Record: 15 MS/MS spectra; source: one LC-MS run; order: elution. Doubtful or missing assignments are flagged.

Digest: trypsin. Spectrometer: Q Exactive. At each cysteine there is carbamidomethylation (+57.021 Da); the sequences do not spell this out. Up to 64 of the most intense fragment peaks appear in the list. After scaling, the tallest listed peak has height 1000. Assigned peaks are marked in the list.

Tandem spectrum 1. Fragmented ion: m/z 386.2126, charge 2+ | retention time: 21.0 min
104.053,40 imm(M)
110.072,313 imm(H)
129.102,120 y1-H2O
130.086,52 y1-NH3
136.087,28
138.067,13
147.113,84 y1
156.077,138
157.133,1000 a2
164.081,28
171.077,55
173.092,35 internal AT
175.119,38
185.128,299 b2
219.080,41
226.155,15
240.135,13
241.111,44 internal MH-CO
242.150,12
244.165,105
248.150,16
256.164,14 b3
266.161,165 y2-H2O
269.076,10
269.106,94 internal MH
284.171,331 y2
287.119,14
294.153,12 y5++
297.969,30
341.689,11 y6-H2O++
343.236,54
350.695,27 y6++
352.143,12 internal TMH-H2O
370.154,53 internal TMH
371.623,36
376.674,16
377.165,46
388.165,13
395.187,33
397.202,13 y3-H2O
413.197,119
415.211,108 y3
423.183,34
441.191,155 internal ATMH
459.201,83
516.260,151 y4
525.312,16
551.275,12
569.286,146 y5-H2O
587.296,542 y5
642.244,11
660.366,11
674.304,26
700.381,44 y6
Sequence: ALATMHK
ID confidence: 95%
Error: -0.3 ppm
Intensity explained: 78%

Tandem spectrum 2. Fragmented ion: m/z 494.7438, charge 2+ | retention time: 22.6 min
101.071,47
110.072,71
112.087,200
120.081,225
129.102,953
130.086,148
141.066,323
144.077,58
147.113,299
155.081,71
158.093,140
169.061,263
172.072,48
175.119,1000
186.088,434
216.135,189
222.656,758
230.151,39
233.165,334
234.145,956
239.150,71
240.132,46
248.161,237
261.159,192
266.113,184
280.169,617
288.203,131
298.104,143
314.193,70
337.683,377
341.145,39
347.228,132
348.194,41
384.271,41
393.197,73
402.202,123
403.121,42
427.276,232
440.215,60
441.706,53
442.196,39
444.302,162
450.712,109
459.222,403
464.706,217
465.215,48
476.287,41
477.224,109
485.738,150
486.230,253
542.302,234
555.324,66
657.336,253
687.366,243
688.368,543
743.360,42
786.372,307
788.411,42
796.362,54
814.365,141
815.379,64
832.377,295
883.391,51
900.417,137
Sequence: unknown

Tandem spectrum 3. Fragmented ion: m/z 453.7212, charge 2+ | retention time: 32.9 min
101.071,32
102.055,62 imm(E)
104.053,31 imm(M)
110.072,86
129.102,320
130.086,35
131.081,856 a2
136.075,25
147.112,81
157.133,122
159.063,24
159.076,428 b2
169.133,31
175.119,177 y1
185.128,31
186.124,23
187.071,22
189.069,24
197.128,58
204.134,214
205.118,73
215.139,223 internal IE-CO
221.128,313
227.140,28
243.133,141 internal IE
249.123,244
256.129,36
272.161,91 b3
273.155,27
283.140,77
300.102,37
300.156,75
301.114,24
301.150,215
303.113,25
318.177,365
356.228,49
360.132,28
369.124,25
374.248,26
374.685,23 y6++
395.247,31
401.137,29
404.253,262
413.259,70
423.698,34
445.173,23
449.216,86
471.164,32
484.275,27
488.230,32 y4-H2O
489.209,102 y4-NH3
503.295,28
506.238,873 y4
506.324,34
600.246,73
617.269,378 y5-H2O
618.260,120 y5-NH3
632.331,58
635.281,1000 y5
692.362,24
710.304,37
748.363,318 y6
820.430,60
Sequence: ASIEMEAR
ID confidence: 35%

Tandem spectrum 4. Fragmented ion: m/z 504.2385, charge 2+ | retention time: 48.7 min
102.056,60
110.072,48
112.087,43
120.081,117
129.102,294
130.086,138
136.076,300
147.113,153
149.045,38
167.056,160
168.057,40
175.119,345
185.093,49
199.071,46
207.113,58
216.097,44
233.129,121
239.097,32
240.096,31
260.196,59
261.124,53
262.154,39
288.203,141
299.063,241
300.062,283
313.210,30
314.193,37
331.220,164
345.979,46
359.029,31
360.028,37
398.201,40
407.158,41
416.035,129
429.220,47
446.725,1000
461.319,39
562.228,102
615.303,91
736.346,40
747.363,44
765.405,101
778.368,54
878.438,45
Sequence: unknown

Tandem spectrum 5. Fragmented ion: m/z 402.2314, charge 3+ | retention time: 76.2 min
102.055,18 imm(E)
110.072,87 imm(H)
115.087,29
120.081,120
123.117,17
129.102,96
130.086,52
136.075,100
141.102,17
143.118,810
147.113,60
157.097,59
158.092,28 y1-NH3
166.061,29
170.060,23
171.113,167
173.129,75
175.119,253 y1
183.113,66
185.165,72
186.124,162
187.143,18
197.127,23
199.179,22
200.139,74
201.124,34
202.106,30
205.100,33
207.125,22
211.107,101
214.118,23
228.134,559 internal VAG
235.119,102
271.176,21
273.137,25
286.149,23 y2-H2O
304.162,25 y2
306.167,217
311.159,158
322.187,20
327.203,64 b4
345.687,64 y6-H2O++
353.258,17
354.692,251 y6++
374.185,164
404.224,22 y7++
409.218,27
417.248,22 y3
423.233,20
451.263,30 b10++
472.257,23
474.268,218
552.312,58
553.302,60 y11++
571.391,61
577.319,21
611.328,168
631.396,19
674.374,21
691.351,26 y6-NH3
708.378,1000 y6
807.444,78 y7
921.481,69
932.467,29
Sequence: VVAGAVGHPLER
ID confidence: 55%
Runners-up: VVAGAGVHPLER (confidence 15%)
These differ by one swap of neighbours.

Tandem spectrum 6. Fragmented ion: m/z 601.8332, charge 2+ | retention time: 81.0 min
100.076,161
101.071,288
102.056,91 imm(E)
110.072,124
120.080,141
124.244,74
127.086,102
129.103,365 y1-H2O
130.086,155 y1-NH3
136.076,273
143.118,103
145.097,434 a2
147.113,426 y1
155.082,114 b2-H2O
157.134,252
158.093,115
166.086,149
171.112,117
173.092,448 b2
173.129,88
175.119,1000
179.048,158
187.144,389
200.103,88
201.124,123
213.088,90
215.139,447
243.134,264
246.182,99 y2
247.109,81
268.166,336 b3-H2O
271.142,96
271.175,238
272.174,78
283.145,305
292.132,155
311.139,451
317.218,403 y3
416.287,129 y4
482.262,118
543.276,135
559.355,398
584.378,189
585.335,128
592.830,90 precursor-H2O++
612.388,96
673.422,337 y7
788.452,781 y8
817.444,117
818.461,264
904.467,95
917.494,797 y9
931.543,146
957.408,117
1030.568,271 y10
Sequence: ATLEDGSLVAVK
ID confidence: 98%
Error: -3.0 ppm
Intensity explained: 41%

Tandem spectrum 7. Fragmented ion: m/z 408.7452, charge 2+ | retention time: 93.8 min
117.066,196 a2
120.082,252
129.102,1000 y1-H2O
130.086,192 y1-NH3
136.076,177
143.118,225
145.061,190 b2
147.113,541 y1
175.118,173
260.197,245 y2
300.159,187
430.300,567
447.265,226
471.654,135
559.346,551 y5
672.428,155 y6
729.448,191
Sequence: GSLADIIK
ID confidence: 50%
Runners-up: SGLEGLLK (confidence 35%)
Different peptides fit this precursor.

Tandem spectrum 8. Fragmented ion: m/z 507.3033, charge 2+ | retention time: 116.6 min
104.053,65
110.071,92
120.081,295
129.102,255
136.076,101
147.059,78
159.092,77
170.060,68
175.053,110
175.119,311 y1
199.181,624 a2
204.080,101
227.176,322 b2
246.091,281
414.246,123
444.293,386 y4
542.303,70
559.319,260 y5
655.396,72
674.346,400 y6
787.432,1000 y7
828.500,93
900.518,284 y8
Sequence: ILLDDVGLR
ID confidence: 99%
Error: +0.3 ppm
Intensity explained: 66%

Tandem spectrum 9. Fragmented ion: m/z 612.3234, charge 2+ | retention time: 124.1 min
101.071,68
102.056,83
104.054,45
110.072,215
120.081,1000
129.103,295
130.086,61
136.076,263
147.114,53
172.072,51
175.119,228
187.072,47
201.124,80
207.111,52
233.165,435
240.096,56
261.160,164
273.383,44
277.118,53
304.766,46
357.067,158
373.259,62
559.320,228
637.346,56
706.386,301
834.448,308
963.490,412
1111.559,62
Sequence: unknown

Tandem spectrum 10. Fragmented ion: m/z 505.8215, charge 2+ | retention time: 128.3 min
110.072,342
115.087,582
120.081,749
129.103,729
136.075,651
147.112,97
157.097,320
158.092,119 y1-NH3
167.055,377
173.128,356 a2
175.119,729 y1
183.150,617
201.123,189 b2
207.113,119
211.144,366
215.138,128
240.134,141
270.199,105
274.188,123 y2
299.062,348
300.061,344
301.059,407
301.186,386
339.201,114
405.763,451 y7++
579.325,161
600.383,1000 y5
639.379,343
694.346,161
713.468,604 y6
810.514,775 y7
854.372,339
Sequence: LSPLNLVVR
ID confidence: 90%
Error: +0.0 ppm
Intensity explained: 35%

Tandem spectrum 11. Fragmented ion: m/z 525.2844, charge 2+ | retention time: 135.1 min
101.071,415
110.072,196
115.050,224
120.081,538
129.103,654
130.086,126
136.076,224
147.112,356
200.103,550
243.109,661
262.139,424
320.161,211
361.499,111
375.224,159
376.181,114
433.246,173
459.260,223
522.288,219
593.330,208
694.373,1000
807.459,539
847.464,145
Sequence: no peptide assigned

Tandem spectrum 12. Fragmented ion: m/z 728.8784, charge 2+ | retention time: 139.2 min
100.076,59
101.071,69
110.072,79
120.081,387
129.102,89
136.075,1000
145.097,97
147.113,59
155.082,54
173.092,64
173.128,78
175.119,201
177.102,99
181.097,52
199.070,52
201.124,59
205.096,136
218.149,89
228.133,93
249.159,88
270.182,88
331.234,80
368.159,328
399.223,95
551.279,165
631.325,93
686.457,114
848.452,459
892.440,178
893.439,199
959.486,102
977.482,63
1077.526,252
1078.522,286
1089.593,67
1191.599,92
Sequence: unknown

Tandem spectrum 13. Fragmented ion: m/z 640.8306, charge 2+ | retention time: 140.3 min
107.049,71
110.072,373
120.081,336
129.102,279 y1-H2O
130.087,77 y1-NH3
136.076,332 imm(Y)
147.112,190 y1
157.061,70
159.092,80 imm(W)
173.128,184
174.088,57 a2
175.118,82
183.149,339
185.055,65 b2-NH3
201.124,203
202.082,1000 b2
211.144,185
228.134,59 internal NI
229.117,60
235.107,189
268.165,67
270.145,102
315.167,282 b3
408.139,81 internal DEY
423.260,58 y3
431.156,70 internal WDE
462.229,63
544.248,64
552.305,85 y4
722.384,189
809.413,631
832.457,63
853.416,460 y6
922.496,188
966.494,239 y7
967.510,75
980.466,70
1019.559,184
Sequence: SNILWDEYIK
ID confidence: 95%
Error: +1.4 ppm
Intensity explained: 47%

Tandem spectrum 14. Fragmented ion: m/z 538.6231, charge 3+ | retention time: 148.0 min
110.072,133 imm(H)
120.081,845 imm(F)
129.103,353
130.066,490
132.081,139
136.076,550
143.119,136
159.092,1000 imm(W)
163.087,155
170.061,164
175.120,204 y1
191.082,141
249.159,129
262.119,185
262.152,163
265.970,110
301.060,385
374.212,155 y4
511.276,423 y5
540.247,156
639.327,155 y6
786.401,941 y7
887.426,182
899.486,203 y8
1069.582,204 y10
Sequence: WSGTLGLIFQHAGAR
ID confidence: 99%
Error: +0.0 ppm
Intensity explained: 55%

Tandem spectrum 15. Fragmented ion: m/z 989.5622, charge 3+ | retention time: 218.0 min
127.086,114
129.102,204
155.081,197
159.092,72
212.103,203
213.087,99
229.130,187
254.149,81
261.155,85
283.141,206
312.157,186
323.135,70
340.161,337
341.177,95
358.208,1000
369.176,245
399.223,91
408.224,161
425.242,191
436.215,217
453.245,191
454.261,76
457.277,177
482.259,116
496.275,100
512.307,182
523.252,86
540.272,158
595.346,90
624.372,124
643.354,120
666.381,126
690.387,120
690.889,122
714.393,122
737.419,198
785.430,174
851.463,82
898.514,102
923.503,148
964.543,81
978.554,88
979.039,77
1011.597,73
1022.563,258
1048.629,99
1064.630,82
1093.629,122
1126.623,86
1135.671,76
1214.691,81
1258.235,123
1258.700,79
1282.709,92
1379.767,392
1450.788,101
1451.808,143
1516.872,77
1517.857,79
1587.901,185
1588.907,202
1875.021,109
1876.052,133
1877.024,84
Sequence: no reliable match